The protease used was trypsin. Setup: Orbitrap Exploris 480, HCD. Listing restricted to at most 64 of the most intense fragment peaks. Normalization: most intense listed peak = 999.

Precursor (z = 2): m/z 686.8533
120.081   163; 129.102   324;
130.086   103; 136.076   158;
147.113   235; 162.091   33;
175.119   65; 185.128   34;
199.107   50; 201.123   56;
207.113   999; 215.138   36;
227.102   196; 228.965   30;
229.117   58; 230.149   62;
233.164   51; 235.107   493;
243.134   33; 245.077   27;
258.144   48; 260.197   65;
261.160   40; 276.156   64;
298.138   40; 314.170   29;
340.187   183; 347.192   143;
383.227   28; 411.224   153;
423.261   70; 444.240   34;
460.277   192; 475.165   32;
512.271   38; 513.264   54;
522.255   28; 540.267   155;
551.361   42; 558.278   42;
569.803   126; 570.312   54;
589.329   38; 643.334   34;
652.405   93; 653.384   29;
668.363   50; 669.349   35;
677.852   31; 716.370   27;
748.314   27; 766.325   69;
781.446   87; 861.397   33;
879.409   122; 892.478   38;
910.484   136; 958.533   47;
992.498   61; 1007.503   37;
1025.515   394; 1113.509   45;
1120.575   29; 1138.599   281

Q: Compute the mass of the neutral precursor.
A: Computed: 1371.692 Da. Method: (m/z − 1.00728) × 2.

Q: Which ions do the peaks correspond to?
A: 147.113 (y1 +K); 260.197 (y2 +L); 423.261 (y3 +Y); 652.405 (y5 +TK); 781.446 (y6 +E); 910.484 (y7 +E); 1025.515 (y8 +D); 513.264 (y8 2+); 1138.599 (y9 +L); 569.803 (y9 2+); 643.334 (y10 2+ +F); 235.107 (b2 +SF); 1113.509 (b9); 129.102 (y1-H2O); 130.086 (y1-NH3); 892.478 (y7-H2O); 1007.503 (y8-H2O); 207.113 (a2); 677.852 (p-H2O 2+); 201.123 (int. LD-CO); 229.117 (int. LD); 230.149 (int. TK); 233.164 (int. FL-CO); 245.077 (int. DE); 261.160 (int. FL); 475.165 (int. DEET); 522.255 (int. ETKY); 120.081 (immonium F); 136.076 (immonium Y)

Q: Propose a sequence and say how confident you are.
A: SFLDEETKYLK, probability 99%

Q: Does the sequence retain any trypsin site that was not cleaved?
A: The chain stayed uncut after K8, which makes 1.

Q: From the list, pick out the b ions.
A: b2 and b9.